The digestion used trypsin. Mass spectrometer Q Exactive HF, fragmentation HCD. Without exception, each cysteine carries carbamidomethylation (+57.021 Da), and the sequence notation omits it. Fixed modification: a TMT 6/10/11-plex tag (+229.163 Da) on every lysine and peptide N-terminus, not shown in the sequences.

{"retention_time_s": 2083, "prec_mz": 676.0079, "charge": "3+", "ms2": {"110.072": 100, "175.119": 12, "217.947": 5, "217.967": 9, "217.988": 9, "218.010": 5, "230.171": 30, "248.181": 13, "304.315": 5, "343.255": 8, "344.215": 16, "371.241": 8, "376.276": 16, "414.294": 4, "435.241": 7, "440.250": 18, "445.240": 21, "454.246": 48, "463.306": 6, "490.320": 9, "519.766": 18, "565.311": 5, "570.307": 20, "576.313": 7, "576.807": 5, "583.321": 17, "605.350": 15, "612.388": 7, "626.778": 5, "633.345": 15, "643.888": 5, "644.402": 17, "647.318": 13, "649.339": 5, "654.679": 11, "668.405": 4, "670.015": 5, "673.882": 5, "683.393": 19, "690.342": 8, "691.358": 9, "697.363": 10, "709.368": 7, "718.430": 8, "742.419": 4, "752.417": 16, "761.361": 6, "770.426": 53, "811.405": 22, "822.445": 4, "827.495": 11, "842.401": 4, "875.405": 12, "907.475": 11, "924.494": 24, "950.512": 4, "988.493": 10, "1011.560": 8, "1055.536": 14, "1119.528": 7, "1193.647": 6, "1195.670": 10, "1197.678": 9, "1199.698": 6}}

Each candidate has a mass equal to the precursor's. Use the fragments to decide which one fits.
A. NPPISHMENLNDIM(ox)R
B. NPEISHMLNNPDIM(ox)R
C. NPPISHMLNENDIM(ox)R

NPEISHMLNNPDIM(ox)R, option B. The counts of b and y ions that match are 3 for A, 14 for B and 3 for C.

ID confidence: very high
Marked peaks: imm(H) = 110.072 | y1 = 175.119 | intact tag = 230.171 | b1 = 344.215 | y3-CH4SO = 371.241 | y3 = 435.241 | b6-H2O++ = 445.240 | b6++ = 454.246 | b7++ = 519.766 | b3 = 570.307 | b8++ = 576.313 | y5-CH4SO = 583.321 | y5 = 647.318 | prec-CH4SO+++ = 654.679 | b4 = 683.393 | y6-CH4SO = 697.363 | b5-H2O = 752.417 | y6 = 761.361 | b5 = 770.426 | y7-CH4SO = 811.405 | y7 = 875.405 | y8-CH4SO = 924.494 | y8 = 988.493 | y9-CH4SO = 1055.536 | y9 = 1119.528